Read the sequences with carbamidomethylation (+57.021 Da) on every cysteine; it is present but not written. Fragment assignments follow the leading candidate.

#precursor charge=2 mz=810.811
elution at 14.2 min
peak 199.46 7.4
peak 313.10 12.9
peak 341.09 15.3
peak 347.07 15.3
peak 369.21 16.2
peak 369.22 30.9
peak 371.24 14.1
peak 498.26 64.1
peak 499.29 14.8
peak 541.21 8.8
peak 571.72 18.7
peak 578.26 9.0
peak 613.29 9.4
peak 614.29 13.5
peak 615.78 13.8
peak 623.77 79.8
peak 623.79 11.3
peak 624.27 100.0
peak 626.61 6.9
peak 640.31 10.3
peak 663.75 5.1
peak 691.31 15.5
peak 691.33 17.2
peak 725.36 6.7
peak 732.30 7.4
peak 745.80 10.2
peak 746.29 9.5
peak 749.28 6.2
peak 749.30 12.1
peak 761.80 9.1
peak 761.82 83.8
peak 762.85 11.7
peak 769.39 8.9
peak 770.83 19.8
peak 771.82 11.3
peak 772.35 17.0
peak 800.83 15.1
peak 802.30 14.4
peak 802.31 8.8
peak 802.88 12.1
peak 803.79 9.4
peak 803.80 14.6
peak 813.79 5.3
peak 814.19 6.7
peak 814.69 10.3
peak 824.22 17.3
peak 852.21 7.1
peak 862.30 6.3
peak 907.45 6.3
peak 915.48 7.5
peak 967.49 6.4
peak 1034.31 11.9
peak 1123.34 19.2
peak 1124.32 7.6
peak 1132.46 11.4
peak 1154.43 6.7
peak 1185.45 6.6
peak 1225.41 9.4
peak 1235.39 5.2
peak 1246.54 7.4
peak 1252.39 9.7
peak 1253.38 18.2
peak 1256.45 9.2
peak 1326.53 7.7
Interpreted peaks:
369.22 y3
498.26 y4
613.29 y5
769.39 y6
1246.54 y9
623.77 y9²⁺
852.21 b5
1123.34 b7
1252.39 b8
1132.46 y8-NH3
824.22 a5
761.82 precursor-H3PO4²⁺
802.30 precursor-NH3²⁺
624.27 y9²⁺ isotope
Proposed sequence: MY(+79.97)PY(+79.97)HRDEPPR
Confidence: firm, 99%
Other possibilities: none found
Mods: phosphorylation on Y2 and phosphorylation on Y4
Chemical formula: C65H95N19O24P2S
Theoretical neutral mass: 1619.5993 Da
Matched intensity: 46%
Cleavages seen: 5 of 10
From protein: YLP motif-containing protein 1 (YLPM1, P49750)
Protein positions: 1180-1190
Protein's organism: Homo sapiens
Neutral mass: 1619.607 Da

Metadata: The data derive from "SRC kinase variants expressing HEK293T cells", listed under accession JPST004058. Sample origin: Homo sapiens. Sample details: strain: HEK293T; material: cell lysate; extract: TiO2 phosphopeptide enrichment. Protein cleavage by trypsin.